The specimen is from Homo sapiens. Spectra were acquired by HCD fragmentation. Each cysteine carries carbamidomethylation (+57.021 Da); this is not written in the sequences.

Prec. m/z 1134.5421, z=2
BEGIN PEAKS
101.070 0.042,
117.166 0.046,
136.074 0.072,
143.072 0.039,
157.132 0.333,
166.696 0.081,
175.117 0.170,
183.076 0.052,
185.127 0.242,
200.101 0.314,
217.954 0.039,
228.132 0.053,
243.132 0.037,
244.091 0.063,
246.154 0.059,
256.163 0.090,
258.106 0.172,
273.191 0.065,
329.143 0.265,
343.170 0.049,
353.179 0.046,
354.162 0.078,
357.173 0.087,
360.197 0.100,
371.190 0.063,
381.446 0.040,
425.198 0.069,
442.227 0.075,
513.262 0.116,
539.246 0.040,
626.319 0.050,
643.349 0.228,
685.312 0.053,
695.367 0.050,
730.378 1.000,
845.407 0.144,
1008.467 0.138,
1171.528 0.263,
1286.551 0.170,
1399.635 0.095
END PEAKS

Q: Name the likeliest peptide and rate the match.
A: AIAQELNELDYYDSPSVNAR (prob. 99%)

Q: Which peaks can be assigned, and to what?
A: {"730.38": "y(7)", "157.13": "a(2)", "200.10": "internal AQ", "329.14": "internal AQE", "1171.53": "y(10)", "185.13": "b(2)", "643.35": "y(6)", "258.11": "internal QE", "175.12": "y(1)", "1286.55": "y(11)", "845.41": "y(8)", "1008.47": "y(9)", "513.26": "b(5)", "360.20": "y(3)", "1399.64": "y(12)", "256.16": "b(3)", "357.17": "internal ELN", "442.23": "internal IAQE", "136.07": "Y immonium", "244.09": "internal NE", "371.19": "internal QEL", "246.15": "y(2)", "228.13": "internal LN", "626.32": "y(6)-NH3", "343.17": "y(3)-NH3", "353.18": "internal QEL-H2O", "101.07": "Q immonium", "243.13": "internal EL"}

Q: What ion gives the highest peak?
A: You are looking at y(7) at m/z 730.378, which corresponds to the last 7 residues (SPSVNAR), charge 1+.

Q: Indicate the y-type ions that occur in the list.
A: y1, y2, y3, y6, y7, y8, y9, y10, y11 and y12.

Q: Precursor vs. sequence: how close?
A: Calculation gives m/z 1134.5426, hence an error of -0.4 ppm.